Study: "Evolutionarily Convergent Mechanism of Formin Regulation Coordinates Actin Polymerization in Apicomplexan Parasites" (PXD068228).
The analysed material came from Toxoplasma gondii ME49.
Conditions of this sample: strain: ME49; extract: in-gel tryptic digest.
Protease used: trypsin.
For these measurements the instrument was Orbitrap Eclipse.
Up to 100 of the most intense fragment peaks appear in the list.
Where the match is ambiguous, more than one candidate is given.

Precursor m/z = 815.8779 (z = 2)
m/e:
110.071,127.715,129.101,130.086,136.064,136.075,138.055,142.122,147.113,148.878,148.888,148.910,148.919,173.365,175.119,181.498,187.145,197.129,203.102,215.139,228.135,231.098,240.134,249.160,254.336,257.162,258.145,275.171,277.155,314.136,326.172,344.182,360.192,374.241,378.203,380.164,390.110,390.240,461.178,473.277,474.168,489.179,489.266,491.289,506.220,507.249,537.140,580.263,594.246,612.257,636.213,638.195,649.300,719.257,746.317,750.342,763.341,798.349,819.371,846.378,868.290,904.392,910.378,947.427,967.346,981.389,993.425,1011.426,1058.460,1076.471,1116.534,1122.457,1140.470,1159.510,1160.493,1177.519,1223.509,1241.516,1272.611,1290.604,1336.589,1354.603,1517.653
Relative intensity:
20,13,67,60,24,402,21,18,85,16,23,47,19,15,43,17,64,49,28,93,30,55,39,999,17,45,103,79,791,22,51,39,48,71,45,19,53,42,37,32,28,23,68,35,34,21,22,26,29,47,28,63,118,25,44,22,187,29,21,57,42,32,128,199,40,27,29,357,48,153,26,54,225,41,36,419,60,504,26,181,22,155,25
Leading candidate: LYITETM(+15.99)NC(+57.02)DVQK [secure]
PTMs: oxidation on M7 and carbamidomethylation on C9; Molecular formula: C68H111N17O25S2; Calculated monoisotopic mass: 1629.7378 Da; Precursor mass error: +2.1 ppm; Share of listed intensity explained: 87%; Backbone bonds with an ion: 12 of 12; Source protein: Myosin light chain 2, putative (TGME49_297470, S8FBF7); Protein's organism: Toxoplasma gondii; Precursor neutral mass: 1629.741 Da; Residues the ladder does not order: none
Ions assigned: 147.113: y1 +K, 275.171: y2 +Q, 374.241: y3 +V, 489.266: y4 +D, 649.300: y5 +C(+57.02), 763.341: y6 +N, 910.378: y7 +M(+15.99), 1011.426: y8 +T, 506.220: y8 2+, 1140.470: y9 +E, 1241.516: y10 +T, 1354.603: y11 +I, 1517.653: y12 +Y, 277.155: b2 +LY, 390.240: b3 +I, 491.289: b4 +T, 129.101: y1-H2O, 130.086: y1-NH3, 257.162: y2-H2O, 258.145: y2-NH3, 746.317: y6-NH3, 846.378: y7-CH4SO, 947.427: y8-CH4SO, 993.425: y8-H2O, 1076.471: y9-CH4SO, 1122.457: y9-H2O, 1177.519: y10-CH4SO, 1223.509: y10-H2O, 612.257: y10-H2O 2+, 1290.604: y11-CH4SO, 1336.589: y11-H2O, 473.277: b4-H2O, 249.160: a2, 187.145: internal-IT-CO, 197.129: internal-IT-H2O, 203.102: internal-TE-CO, 215.139: internal-IT, 228.135: internal-VQ, 231.098: internal-TE, 326.172: internal-ITE-H2O, 344.182: internal-ITE, 360.192: internal-YIT-H2O, 378.203: internal-YIT, 390.110: internal-NC(+57.02)D, 489.179: internal-NC(+57.02)DV, 507.249: internal-YITE, 537.140: internal-M(+15.99)NC(+57.02)D, 136.075: imm. Y